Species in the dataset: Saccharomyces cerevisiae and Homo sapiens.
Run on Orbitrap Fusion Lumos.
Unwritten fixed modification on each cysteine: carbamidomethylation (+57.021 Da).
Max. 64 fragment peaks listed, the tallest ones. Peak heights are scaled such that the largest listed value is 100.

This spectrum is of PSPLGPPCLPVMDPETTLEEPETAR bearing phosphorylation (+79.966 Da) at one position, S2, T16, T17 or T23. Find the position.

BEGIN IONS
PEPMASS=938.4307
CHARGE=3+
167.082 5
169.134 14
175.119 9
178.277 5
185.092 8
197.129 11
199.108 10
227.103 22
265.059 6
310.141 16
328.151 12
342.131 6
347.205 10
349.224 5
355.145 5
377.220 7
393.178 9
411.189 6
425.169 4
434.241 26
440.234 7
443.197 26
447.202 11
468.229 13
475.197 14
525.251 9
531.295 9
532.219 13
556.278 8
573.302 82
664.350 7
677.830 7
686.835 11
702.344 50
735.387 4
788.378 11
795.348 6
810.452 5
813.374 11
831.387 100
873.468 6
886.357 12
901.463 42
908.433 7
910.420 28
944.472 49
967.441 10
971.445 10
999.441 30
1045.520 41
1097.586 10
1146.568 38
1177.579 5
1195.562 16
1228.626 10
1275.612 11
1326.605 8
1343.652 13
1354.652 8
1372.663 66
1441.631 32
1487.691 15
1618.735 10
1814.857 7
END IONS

Localization to S2 is in line with y10 at 1146.568, y12 at 1372.663 and b13 at 1441.631; localization to T16 is not. The assignment to S2 agrees with y9 at 1045.520, y10 at 1146.568 and y12 at 1372.663, while the assignment to T17 does not. Putting the modification on S2 matches y5 at 573.302, y7 at 831.387 and y12 at 1372.663; putting it on T23 does not. PS[Phospho]PLGPPCLPVMDPETTLEEPETAR, with S2 as the site.

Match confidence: confident, 99%
Explained peaks:
m/z 831.387: y7
m/z 573.302: y5
m/z 1372.663: y12
m/z 702.344: y6
m/z 944.472: y8
m/z 901.463: b9-H3PO4
m/z 1045.520: y9
m/z 1146.568: y10
m/z 1441.631: b13
m/z 999.441: b9
m/z 434.241: b5-H3PO4
m/z 443.197: internal-PVMD
m/z 227.103: internal-PE
m/z 310.141: internal-PET-H2O
m/z 1195.562: b11
m/z 1487.691: y13
m/z 169.134: internal-PV-CO
m/z 475.197: b4
m/z 532.219: b5
m/z 468.229: internal-PPCL
m/z 1343.652: b13-H3PO4
m/z 328.151: internal-PET
m/z 886.357: b8
m/z 197.129: internal-PV
m/z 788.378: b8-H3PO4
m/z 813.374: y7-H2O
m/z 1275.612: y11
m/z 686.835: y12(2+)
m/z 447.202: a4
m/z 1097.586: b11-H3PO4
m/z 971.445: a9
m/z 199.108: internal-PE-CO
m/z 1228.626: b12-H3PO4
m/z 347.205: y3
m/z 1618.735: y14
m/z 531.295: b6-H3PO4
m/z 175.119: y1
m/z 1326.605: b12
m/z 556.278: y5-NH3
m/z 1354.652: y12-H2O
m/z 677.830: y12-H2O(2+)
m/z 377.220: b4-H3PO4
m/z 1814.857: y16
m/z 664.350: internal-PPCLPV
m/z 342.131: internal-DPE
m/z 265.059: b2
m/z 355.145: internal-PPC
m/z 167.082: b2-H3PO4